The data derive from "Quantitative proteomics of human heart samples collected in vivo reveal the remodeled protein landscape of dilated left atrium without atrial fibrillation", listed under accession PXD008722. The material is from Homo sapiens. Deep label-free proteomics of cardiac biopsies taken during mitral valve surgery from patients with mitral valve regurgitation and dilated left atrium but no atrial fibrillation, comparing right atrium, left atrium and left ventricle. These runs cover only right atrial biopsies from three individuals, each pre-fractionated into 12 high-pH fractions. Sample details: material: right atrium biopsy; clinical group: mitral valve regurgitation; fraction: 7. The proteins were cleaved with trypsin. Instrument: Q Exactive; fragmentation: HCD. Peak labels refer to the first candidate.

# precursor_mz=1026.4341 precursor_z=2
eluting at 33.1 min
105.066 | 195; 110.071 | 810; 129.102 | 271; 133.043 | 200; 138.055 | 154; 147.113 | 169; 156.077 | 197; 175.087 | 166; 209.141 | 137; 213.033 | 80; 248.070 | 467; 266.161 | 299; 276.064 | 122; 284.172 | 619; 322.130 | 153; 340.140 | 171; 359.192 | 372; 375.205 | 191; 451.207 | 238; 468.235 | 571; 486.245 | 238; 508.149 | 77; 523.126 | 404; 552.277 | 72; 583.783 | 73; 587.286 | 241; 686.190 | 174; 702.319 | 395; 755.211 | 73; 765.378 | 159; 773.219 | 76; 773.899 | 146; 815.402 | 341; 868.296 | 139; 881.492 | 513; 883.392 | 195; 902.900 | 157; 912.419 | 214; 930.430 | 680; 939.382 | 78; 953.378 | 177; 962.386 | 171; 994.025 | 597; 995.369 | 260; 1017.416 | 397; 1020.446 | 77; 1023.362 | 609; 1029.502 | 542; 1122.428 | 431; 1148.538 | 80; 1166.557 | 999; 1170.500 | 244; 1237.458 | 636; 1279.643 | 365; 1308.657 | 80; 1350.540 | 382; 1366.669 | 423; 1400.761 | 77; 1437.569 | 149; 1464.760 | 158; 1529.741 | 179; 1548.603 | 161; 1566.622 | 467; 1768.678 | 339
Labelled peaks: Imm-H at 110.071, y1-H2O at 129.102, Imm-C(cam) at 133.043, y1 at 147.113, b2 at 248.070, y2-H2O at 266.161, int. C(+57.02)D at 276.064, y2 at 284.172, int. W(+15.99)H at 340.140, y3-H2O at 468.235, y3 at 486.245, b4 at 523.126, y9 2+ at 583.783, b5 at 686.190, y5 at 702.319, b6-H2O at 755.211, y12 2+ at 765.378, b6 at 773.219, y6 at 815.402, b7-H2O at 868.296, y14 2+ at 902.900, y7-H2O at 912.419, y7 at 930.430, b15 2+ at 953.378, a8 at 995.369, parent-H2O 2+ at 1017.416, b8 at 1023.362, y8 at 1029.502, b9 at 1122.428, y9-H2O at 1148.538, y9 at 1166.557, b10 at 1237.458, y10 at 1279.643, b11 at 1350.540, y11 at 1366.669, b12 at 1437.569, y12 at 1529.741, b13-H2O at 1548.603, b13 at 1566.622, b14 at 1768.678
Putative IDs:
1) SC(+57.02)C(+57.02)DYSLHVDISEW(+15.99)HK | 0.90
Modifications: carbamidomethylation on C2, carbamidomethylation on C3 and oxidation on W14 | Elemental formula: C87H126N24O30S2 | Theoretical neutral mass: 2050.8513 Da | Error: +1.1 ppm | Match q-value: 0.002 | From protein: Dihydropyrimidinase-related protein 2 (DPYSL2, Q16555) | Protein's organism: Homo sapiens